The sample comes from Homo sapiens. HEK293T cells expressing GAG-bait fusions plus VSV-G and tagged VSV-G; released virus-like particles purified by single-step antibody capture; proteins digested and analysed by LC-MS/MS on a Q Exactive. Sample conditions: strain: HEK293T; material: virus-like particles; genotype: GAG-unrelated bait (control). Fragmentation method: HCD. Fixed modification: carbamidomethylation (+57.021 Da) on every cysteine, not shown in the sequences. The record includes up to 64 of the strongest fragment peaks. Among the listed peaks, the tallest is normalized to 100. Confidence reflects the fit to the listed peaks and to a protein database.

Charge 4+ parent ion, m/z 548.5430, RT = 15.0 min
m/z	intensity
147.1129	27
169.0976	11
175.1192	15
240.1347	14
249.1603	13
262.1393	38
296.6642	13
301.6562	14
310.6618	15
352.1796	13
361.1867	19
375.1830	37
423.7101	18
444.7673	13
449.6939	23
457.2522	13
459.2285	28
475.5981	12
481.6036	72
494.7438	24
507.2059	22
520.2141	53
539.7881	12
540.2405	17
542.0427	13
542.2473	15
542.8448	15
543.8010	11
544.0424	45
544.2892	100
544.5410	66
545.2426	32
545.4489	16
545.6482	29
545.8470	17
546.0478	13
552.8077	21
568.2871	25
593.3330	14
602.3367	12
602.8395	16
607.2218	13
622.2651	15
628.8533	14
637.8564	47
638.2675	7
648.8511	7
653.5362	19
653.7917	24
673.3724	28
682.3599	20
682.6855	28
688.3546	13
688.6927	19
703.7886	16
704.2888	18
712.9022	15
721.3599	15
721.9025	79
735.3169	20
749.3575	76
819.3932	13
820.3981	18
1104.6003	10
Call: GRDKYEPAAVSEQGDKKGKK
Confidence in the match: probable, 90%
Mods: none
Share of listed intensity explained: 56%
Bonds covered: 9 of 19
Protein match: Sodium/potassium-transporting ATPase subunit alpha-1 (ATP1A1, P05023)
Species: Homo sapiens
Neutral mass: 2190.143 Da
Stretches of unproven order: G1-K4, S11-E12, Q13-K19
Fragment annotation: parent-H2O^4 iso1 544.2892; y14^2 721.9025; b6 749.3575; y14^3 481.6036; parent-H2O^4 iso2 544.5410; y12^2 637.8564; parent-H2O^4 544.0424; b6^2 375.1830; b8^2 459.2285; y13^2 673.3724; y1 147.1129; b9^2 494.7438; y10^2 552.8077; b7^2 423.7101; y11^2 iso1 602.8395; b5^2 310.6618; y14-H2O^2 712.9022; a6 721.3599; y12-H2O^2 628.8533; b5-H2O^2 301.6562; y11-H2O^2 593.3330; int(PAA) 240.1347; y8^2 444.7673; b4 457.2522; y11^2 602.3367; int(PA) 169.0976; y10-H2O^2 543.8010; y10 1104.6003